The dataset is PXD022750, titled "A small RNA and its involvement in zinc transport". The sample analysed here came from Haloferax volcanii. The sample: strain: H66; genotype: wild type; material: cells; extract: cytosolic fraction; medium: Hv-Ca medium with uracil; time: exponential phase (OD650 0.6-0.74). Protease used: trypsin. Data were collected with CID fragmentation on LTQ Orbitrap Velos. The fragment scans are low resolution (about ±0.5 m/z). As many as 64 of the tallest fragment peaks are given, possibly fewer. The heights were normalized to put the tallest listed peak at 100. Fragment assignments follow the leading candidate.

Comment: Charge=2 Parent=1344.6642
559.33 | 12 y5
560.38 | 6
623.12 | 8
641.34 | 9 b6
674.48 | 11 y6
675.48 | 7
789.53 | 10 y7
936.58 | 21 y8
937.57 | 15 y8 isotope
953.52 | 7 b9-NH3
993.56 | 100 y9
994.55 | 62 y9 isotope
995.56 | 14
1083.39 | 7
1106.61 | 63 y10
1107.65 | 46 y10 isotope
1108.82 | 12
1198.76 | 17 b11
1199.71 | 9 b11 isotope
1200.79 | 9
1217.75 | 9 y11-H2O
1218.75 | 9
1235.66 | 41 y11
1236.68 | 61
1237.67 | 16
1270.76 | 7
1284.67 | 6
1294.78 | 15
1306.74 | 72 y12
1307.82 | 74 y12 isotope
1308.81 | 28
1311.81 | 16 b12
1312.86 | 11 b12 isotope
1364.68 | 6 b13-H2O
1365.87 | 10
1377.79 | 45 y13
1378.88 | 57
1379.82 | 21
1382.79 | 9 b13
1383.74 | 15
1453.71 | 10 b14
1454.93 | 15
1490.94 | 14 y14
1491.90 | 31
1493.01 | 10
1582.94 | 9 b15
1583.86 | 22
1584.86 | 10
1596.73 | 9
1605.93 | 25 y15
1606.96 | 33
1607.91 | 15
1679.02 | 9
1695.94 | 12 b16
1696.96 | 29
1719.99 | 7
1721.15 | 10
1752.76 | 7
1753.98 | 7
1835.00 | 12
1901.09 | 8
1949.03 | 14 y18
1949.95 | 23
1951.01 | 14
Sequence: ELLVDAVDDLDLAAELGFDDAEAIR (0.99)
Molecular formula: C117H186N28O44 | Calculated monoisotopic mass: 2687.3178 Da | Bonds covered: 13 of 24 | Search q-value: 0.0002